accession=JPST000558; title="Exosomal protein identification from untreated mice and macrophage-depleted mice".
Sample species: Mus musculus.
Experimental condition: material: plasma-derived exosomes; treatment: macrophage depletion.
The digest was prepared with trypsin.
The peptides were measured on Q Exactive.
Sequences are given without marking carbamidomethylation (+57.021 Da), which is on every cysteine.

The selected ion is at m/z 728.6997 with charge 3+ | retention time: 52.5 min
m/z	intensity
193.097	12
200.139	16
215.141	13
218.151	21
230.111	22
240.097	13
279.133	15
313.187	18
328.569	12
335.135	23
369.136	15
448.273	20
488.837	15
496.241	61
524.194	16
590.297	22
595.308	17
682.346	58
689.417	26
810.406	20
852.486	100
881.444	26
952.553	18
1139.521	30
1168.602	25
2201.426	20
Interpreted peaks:
496.241  y4+
682.346  y6+
1139.521  y10+
881.444  y8+
335.135  int GYN
590.297  b6+
218.151  y2+
810.406  y7+
313.187  b4+
595.308  y5+
200.139  y2-H2O+
215.141  int LT
Putative peptide: AALGYNILTQEEAQSVYDAK (strong)
PTMs: none; Molecular formula: C96H150N24O34; Precursor mass error: +1.2 ppm; Bond coverage: 9 of 19; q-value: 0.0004; Protein match: Complement component C8 alpha chain (C8a, Q8K182); Protein positions: 152-171; Taxon: Mus musculus; Neutral mass: 2183.077 Da